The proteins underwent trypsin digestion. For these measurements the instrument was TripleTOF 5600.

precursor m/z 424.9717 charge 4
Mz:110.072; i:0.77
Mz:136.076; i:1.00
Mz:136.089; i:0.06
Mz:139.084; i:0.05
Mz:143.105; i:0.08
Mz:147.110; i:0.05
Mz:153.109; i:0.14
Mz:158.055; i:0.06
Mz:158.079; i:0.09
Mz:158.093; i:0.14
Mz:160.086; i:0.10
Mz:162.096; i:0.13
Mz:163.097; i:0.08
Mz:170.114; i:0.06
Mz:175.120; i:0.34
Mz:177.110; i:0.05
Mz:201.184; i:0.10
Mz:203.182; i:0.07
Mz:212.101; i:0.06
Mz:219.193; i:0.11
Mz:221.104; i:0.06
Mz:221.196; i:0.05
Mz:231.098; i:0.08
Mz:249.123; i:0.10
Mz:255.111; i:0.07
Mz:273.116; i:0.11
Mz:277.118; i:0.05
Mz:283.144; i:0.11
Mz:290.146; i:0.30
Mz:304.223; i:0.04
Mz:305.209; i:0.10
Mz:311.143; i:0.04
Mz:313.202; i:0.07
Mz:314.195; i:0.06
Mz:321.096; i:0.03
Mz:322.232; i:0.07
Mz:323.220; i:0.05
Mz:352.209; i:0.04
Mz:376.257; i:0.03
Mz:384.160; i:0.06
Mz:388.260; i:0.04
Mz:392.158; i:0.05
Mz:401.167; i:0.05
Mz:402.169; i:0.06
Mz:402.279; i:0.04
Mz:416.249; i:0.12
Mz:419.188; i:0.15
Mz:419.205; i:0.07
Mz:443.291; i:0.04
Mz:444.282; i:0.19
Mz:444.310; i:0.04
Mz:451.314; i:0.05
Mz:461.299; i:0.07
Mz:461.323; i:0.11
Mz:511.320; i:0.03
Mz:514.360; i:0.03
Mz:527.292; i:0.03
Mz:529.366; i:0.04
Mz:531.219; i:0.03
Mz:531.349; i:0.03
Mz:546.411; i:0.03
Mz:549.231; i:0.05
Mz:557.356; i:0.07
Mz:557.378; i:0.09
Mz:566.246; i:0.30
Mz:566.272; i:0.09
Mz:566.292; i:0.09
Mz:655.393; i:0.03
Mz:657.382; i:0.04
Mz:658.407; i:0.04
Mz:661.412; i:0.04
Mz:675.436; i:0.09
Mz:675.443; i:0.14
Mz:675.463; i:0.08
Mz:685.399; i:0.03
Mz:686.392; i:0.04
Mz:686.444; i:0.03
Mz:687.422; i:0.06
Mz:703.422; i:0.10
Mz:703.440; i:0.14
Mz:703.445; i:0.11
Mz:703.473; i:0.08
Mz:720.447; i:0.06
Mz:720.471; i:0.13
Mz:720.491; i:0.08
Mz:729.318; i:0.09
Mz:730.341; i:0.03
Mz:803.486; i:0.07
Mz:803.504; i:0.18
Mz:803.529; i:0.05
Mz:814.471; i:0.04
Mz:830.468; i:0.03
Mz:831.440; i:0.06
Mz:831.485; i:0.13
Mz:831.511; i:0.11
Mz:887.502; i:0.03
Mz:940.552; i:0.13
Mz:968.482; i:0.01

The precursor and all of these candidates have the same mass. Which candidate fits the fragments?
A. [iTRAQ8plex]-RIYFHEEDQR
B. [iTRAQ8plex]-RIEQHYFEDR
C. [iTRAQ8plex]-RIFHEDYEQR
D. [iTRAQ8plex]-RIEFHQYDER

B, [iTRAQ8plex]-RIEQHYFEDR. b and y ions matched: 1 for A, 8 for B, 1 for C and 3 for D.

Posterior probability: 99%
Peak annotations:
136.076  imm(Y)
110.072  imm(H)
175.120  y1
566.246  y4
290.146  y2
803.504  a4
419.188  y3
703.440  b3
158.093  y1-NH3
675.443  a3
416.249  b4++
273.116  y2-NH3
831.511  b4
249.123  FE-CO internal
557.378  b2-NH3
566.292  precursor+++
729.318  y5
402.169  y3-NH3
549.231  y4-NH3
277.118  FE internal
814.471  b4-NH3
546.411  a2